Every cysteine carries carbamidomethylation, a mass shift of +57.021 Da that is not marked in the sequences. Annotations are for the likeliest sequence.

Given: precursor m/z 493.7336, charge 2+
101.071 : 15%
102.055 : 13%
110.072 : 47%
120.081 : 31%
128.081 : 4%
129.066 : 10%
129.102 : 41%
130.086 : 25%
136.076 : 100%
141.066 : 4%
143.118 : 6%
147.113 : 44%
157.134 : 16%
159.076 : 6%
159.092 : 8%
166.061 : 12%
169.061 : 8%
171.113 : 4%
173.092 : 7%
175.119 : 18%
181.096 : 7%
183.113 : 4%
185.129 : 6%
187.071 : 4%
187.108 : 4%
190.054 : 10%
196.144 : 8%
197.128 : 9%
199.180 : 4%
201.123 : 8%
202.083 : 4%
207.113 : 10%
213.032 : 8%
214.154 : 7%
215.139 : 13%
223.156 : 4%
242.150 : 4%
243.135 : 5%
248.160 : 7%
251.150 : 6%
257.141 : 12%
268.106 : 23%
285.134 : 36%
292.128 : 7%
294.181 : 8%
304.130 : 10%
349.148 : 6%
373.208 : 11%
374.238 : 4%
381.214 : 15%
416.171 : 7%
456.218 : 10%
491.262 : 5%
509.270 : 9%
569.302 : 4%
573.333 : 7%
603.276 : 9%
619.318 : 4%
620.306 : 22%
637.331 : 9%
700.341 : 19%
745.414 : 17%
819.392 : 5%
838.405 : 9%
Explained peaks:
| m/z | ion |
|---|---|
| 147.113 | y1 |
| 294.181 | y2 |
| 381.214 | y3 |
| 509.270 | y4 |
| 637.331 | y5 |
| 187.071 | b2 |
| 129.102 | y1-H2O |
| 130.086 | y1-NH3 |
| 491.262 | y4-H2O |
| 619.318 | y5-H2O |
| 620.306 | y5-NH3 |
| 169.061 | b2-H2O |
| 102.055 | a1 |
| 159.076 | a2 |
| 349.148 | internal GYQ |
| 101.071 | imm. Q |
| 120.081 | imm. F |
| 136.076 | imm. Y |
Best hit: EGYQQSFK, 99%
Elemental formula: C44H63N11O15 | Intensity explained: 45% | Bonds covered: 6 of 7 | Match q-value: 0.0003 | Source protein: Caprin-1a isoform X1 (caprin1a, A0ACD6B5T4) | Protein positions: 630-637 | Observed mass: 985.453 Da | Order not fixed by the main ion series: E1-G2

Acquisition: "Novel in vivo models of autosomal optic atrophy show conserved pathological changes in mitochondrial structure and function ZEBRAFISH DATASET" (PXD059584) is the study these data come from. This sample is of Danio rerio origin. Conditions of this sample: material: larval heads. Protein cleavage by trypsin. The mass spectrometer used for acquisition was Q Exactive. Fragments with a clear isotope pattern were recalculated as singly charged ions.